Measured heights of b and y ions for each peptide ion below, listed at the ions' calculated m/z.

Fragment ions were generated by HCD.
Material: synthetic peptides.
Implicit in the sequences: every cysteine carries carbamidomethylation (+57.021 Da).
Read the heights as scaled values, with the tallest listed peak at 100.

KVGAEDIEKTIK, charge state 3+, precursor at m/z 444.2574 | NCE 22
147.113	12	y1+
366.237	38	y6++
423.750	12	y7++
552.301	100	y10++
600.299	25	b6+
601.835	88	y11++
618.382	12	y5+

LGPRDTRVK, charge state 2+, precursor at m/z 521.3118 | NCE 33
147.113	15	y1+
171.113	5	b2+
246.181	4	y2+
398.725	25	b7++
424.267	3	b4+
436.259	6	y7++
448.259	6	b8++
464.770	6	y8++
503.330	67	y4+
539.294	100	b5+
618.357	9	y5+
640.341	2	b6+
895.511	3	b8+

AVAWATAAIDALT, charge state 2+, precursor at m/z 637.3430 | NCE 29
120.066	65	y1+
171.113	100	b2+
233.150	58	y2+
242.150	66	b3+
419.214	4	y4+
428.229	79	b4+
499.266	51	b5+
532.298	4	y5+
600.314	33	b6+
671.351	44	b7+
742.388	99	b8+
855.472	45	b9+
970.499	78	b10+
1032.536	5	y10+
1041.536	41	b11+